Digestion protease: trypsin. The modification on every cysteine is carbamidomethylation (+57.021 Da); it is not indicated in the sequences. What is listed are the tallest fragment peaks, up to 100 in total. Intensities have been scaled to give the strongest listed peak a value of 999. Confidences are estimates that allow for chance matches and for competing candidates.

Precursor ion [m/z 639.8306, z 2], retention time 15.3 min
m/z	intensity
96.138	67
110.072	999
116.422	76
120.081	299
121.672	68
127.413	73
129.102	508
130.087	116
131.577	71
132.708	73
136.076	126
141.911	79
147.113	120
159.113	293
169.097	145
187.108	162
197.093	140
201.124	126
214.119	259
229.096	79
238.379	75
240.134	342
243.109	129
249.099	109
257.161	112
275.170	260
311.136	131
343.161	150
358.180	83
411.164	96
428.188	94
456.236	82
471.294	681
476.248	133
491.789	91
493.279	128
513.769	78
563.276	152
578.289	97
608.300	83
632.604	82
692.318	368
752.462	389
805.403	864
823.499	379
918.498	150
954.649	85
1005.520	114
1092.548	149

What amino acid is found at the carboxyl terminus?
That is lysine (K).

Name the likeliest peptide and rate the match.
1) VSSSILESSQNK, firm, 98%

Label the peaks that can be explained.
147.113 y1 +K
476.248 y4 +SQN
563.276 y5 +S
692.318 y6 +E
805.403 y7 +L
918.498 y8 +I
1005.520 y9 +S
1092.548 y10 +S
187.108 b2 +VS
129.102 y1-H2O
130.087 y1-NH3
169.097 b2-H2O
343.161 b4-H2O
159.113 a2

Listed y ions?
y1, y4, y5, y6, y7, y8, y9 and y10.

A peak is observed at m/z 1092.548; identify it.
Peak at m/z 1092.548, assigned y10: the last 10 residues (SSILESSQNK), charge 1+.